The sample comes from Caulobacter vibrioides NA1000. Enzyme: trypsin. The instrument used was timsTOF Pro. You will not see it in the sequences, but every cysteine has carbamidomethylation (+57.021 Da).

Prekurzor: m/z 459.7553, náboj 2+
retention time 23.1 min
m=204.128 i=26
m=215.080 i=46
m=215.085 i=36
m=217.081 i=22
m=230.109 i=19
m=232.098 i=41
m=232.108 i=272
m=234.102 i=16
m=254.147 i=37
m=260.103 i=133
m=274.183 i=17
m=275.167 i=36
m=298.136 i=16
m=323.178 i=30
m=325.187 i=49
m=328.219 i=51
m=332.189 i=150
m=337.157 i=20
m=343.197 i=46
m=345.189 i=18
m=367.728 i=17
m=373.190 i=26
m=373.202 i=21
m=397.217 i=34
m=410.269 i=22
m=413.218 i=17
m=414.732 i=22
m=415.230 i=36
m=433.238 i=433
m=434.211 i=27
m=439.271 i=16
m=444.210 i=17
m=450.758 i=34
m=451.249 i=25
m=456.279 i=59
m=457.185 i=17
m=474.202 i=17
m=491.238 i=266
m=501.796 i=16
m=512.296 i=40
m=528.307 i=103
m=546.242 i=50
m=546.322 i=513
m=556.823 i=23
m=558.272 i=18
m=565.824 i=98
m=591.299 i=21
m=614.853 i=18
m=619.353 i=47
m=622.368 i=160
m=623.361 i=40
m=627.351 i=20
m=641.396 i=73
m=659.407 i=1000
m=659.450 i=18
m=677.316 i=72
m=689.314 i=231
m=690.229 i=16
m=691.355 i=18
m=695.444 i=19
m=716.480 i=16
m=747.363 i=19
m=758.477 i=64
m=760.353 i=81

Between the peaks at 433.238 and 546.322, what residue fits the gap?
Measured gap 113.084 versus residue mass 113.084: a match to leucine or isoleucine (L/I).

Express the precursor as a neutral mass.
917.496 Da; that is (m/z − 1.00728) times 2.

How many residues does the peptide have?
Residue count: 9.

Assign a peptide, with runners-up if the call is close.
CVILTGAGK
Probability: 0.99

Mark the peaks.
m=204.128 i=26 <unassigned>
m=215.080 i=46 <unassigned>
m=215.085 i=36 <unassigned>
m=217.081 i=22 <unassigned>
m=230.109 i=19 <unassigned>
m=232.098 i=41 <unassigned>
m=232.108 i=272 <a(2)>
m=234.102 i=16 <unassigned>
m=254.147 i=37 <unassigned>
m=260.103 i=133 <b(2)>
m=274.183 i=17 <unassigned>
m=275.167 i=36 <y(3)>
m=298.136 i=16 <unassigned>
m=323.178 i=30 <unassigned>
m=325.187 i=49 <unassigned>
m=328.219 i=51 <internal ILT>
m=332.189 i=150 <y(4)>
m=337.157 i=20 <unassigned>
m=343.197 i=46 <internal LTGA>
m=345.189 i=18 <a(3)>
m=367.728 i=17 <unassigned>
m=373.190 i=26 <b(3)>
m=373.202 i=21 <unassigned>
m=397.217 i=34 <unassigned>
m=410.269 i=22 <unassigned>
m=413.218 i=17 <unassigned>
m=414.732 i=22 <unassigned>
m=415.230 i=36 <y(5)-H2O>
m=433.238 i=433 <y(5)>
m=434.211 i=27 <unassigned>
m=439.271 i=16 <unassigned>
m=444.210 i=17 <unassigned>
m=450.758 i=34 <parent-H2O++>
m=451.249 i=25 <parent-NH3++>
m=456.279 i=59 <unassigned>
m=457.185 i=17 <unassigned>
m=474.202 i=17 <unassigned>
m=491.238 i=266 <unassigned>
m=501.796 i=16 <unassigned>
m=512.296 i=40 <unassigned>
m=528.307 i=103 <y(6)-H2O>
m=546.242 i=50 <unassigned>
m=546.322 i=513 <y(6)>
m=556.823 i=23 <unassigned>
m=558.272 i=18 <unassigned>
m=565.824 i=98 <unassigned>
m=591.299 i=21 <unassigned>
m=614.853 i=18 <unassigned>
m=619.353 i=47 <unassigned>
m=622.368 i=160 <unassigned>
m=623.361 i=40 <unassigned>
m=627.351 i=20 <unassigned>
m=641.396 i=73 <y(7)-H2O>
m=659.407 i=1000 <y(7)>
m=659.450 i=18 <unassigned>
m=677.316 i=72 <unassigned>
m=689.314 i=231 <unassigned>
m=690.229 i=16 <unassigned>
m=691.355 i=18 <unassigned>
m=695.444 i=19 <unassigned>
m=716.480 i=16 <unassigned>
m=747.363 i=19 <unassigned>
m=758.477 i=64 <y(8)>
m=760.353 i=81 <unassigned>

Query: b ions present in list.
b2 and b3.

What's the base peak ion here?
The ion at m/z 659.407 is y(7), corresponding to the last 7 residues (ILTGAGK), charge 1+.

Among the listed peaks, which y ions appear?
y3, y4, y5, y6, y7 and y8.